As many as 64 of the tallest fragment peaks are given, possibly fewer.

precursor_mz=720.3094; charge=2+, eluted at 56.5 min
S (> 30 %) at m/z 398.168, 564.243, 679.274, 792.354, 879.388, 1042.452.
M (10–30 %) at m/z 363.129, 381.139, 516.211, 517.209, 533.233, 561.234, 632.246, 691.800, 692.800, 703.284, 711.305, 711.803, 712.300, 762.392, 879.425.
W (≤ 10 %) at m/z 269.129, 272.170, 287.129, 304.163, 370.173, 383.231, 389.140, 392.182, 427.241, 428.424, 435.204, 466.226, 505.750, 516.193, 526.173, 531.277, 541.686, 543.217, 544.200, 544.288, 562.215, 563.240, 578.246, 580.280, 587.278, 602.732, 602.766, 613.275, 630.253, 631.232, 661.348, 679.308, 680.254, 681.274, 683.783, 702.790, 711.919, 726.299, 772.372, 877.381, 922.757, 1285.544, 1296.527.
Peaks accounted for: 304.163 = y2+ +ER, 435.204 = y3+ +M, 564.243 = y4+ +E, 679.274 = y5+ +D, 792.354 = y6+ +L, 879.388 = y7+ +S, 1042.452 = y8+ +Y, 1285.544 = y10+ +NE, 691.800 = y11++ +P, 269.129 = b3+ +GPN, 398.168 = b4+ +E, 561.234 = b5+ +Y, 381.139 = b4-NH3+, 543.217 = b5-H2O+, 544.200 = b5-NH3+, 630.253 = b6-H2O+, 631.232 = b6-NH3+, 370.173 = a4+, 711.305 = p-H2O++, 711.803 = p-NH3++, 712.300 = p-NH3++ isotope
What it could be:
1. GPNEYSLDEMER [99%]
Calculated mass: 1438.6035 Da; Error: +0.5 ppm; Backbone bonds with an ion: 10 of 11; Order taken from the database: E11-R12

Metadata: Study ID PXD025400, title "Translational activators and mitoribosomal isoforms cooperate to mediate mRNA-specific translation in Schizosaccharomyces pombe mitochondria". The sample analysed here came from Schizosaccharomyces pombe 927. The sample: material: mitochondria; extract: anti-cMyc immunoprecipitate. Protein digestion was performed with trypsin. MS instrument: timsTOF Pro.